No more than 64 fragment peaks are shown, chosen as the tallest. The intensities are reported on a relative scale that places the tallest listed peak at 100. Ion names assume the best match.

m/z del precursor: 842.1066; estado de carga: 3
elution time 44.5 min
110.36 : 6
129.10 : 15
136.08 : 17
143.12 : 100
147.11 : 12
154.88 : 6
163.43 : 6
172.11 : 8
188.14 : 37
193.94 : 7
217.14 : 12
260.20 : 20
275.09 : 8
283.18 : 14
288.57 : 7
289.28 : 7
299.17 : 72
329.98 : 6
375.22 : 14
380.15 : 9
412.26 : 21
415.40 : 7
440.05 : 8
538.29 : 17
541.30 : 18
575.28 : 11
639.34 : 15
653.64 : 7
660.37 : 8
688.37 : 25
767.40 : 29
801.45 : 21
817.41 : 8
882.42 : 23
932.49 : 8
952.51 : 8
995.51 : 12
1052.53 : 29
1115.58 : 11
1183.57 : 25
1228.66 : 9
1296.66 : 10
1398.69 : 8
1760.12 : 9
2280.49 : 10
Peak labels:
y1 +K 147.11
y2 +L 260.20
y3 +D 375.22
y4 +Y 538.29
y5 +T 639.34
y7 +GA 767.40
y8 +D 882.42
y9 +L 995.51
y10 +G 1052.53
y11 +M 1183.57
y12 +I 1296.66
b2 +[+57.0215]-LQ 299.17
b3 +L 412.26
b4 +E 541.30
b8 952.51
b9 +Y 1115.58
b10 +L 1228.66
y1-H2O 129.10
a1 143.12
internal-PGK 283.18
internal-TYD 380.15
internal-PGKEY 575.28
internal-PGKEYL 688.37
imm Y 136.08
Likeliest peptide: [+57.0215]-LQLEPGKEYLIMGLDGATYDLK (likely)
Neutral mass: 2523.298 Da

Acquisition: Protein cleavage by trypsin. The data come from Q Exactive.